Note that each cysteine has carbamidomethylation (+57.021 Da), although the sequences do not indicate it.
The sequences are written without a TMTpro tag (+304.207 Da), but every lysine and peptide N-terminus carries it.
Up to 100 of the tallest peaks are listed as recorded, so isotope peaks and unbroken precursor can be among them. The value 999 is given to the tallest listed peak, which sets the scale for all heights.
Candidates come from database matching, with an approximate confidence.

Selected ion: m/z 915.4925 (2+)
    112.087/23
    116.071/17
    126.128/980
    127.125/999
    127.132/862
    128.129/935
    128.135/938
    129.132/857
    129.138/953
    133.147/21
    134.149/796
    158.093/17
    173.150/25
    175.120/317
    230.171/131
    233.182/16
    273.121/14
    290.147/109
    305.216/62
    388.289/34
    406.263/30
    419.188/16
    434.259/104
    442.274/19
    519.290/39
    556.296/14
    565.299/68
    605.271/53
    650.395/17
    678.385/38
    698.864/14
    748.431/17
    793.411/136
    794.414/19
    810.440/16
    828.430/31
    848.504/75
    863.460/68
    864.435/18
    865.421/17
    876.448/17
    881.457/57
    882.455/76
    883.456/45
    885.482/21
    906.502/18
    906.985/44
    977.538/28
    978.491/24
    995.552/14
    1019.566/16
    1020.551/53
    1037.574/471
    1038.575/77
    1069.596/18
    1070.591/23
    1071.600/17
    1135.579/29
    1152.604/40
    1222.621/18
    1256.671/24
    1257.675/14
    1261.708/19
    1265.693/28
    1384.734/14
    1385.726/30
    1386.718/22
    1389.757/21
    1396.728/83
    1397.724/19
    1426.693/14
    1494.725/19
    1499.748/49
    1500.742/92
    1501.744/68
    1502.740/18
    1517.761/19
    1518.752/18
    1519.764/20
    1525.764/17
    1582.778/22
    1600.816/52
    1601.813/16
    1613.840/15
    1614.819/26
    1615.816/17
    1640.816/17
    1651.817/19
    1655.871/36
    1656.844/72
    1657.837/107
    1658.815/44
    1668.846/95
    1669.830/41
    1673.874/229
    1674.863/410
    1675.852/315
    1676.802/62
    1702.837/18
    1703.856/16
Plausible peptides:
1. EMIDKWEDR - 0.99
Calculated monoisotopic mass: 1828.9639 Da
Matched intensity: 77%
Cleavages seen: 8 of 8
Taxon: Mus musculus
Observed mass: 1828.970 Da
Peak assignments:
* 112.09 = imm R-NH3
* 126.13 = reporter
* 127.13 = reporter
* 127.13 = reporter
* 128.13 = reporter
* 128.14 = reporter
* 129.13 = reporter
* 129.14 = reporter
* 133.15 = reporter
* 134.15 = reporter
* 158.09 = y1-NH3
* 175.12 = y1
* 273.12 = y2-NH3
* 290.15 = y2
* 305.22 = whole tag
* 406.26 = a1
* 419.19 = y3
* 434.26 = b1
* 519.29 = y5^2+
* 565.30 = b2
* 605.27 = y4
* 650.40 = a3
* 678.39 = b3
* 698.86 = y8^2+
* 748.43 = internal KWE
* 793.41 = b4
* 794.41 = b4 13C
* 828.43 = b8^2+
* 863.46 = internal DKWE
* 906.99 = precursor-NH3^2+
* 1019.57 = y5-H2O
* 1020.55 = y5-NH3
* 1037.57 = y5
* 1038.58 = y5 13C
* 1135.58 = y6-NH3
* 1152.60 = y6
* 1265.69 = y7
* 1396.73 = y8
* 1397.72 = y8 13C
* 1655.87 = b8

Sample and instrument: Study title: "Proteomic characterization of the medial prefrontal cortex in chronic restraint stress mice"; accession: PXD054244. Source species: Mus musculus. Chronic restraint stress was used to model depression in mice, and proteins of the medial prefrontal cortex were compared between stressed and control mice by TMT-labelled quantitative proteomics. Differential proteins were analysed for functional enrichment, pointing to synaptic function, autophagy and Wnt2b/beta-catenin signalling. Sample conditions: material: medial prefrontal cortex. Proteolysis: trypsin. Run on Orbitrap Fusion Lumos.